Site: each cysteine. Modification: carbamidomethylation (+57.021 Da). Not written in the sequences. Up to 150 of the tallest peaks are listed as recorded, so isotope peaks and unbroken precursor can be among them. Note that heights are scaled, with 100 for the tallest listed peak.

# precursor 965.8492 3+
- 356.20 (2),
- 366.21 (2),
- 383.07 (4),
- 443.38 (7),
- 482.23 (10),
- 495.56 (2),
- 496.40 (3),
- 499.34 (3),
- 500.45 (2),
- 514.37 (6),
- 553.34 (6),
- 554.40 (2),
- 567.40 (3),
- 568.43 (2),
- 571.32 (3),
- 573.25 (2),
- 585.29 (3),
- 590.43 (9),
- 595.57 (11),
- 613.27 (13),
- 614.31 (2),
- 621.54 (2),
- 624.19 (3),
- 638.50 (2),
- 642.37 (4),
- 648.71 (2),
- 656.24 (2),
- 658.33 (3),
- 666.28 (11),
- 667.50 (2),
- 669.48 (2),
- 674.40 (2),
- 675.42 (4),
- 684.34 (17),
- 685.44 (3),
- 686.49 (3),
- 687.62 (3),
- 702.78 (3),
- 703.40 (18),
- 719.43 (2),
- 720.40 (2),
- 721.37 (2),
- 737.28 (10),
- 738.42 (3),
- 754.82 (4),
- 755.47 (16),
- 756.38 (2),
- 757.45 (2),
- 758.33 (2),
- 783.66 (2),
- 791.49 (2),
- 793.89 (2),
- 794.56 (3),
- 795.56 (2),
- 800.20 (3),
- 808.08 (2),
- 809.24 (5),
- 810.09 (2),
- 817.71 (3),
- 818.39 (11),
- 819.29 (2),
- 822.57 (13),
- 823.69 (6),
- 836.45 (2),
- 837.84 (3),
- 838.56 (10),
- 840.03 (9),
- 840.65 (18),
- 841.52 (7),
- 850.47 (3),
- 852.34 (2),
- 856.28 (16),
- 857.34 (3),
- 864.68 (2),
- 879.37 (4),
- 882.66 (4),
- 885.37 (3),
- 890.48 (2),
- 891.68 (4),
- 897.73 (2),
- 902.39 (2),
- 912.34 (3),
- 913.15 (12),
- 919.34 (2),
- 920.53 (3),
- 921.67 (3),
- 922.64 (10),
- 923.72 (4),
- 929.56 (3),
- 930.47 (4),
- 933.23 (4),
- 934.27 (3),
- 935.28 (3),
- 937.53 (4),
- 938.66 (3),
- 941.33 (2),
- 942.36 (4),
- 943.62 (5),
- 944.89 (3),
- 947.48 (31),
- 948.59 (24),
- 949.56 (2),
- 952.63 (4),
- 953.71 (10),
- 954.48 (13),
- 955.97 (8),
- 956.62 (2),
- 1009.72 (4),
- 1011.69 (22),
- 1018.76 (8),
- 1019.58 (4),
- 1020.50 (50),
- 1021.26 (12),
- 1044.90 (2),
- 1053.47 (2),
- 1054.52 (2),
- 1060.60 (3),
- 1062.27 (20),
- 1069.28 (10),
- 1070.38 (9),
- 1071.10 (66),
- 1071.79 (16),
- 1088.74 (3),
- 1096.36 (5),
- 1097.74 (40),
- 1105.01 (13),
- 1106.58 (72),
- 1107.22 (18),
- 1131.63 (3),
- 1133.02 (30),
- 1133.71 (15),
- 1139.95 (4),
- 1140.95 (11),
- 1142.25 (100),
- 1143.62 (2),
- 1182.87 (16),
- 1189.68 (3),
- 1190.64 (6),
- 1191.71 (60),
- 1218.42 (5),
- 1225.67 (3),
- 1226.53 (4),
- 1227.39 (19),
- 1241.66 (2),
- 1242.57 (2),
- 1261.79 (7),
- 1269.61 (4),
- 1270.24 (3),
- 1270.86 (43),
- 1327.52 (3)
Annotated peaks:
356.20: b5+
613.27: b8+
614.31: b8+ isotope
666.28: b9-H2O+
684.34: b9+
685.44: b9+ isotope
737.28: b10-H2O+
738.42: b10-H2O+ isotope
755.47: b10+
756.38: b10+ isotope
856.28: b11+ or b19++
913.15: y16++
1011.69: y18-H2O++
1020.50: y18++
1062.27: y19-H2O++
1071.10: y19++
1097.74: y20-H2O++
1106.58: y20++
1142.25: y21++
1191.71: y22++
1227.39: y23++
1241.66: y11+
1242.57: y11+ isotope
1270.86: y24++
Match: GGGAISAVAATNTPIIFIGTGEHIHDLEK(+6.02)
Probability: 0.90
PTMs: a heavy SILAC label on K29 | Intensity explained: 47% | Bonds covered: 9 of 28

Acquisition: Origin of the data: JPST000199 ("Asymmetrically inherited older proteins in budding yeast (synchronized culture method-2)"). In terms of species, the sample is from Saccharomyces cerevisiae. The study seeks yeast proteins whose older copies are preferentially retained by mother cells at division, which may contribute to replicative aging. Virgin G1 cells were grown through one synchronized cycle while newly synthesized proteins were labelled with stable-isotope amino acids; mother and daughter cells were then separated and their proteomes analysed in three datasets, each fractionated. Recorded for this sample: run type: fraction series; material: daughter cells; time: one synchronized cell cycle from virgin G1 cells; fraction: 9. The proteins underwent trypsin digestion. The mass spectrometer used for acquisition was LTQ Orbitrap. Expect fragment mass errors of up to 0.5 m/z.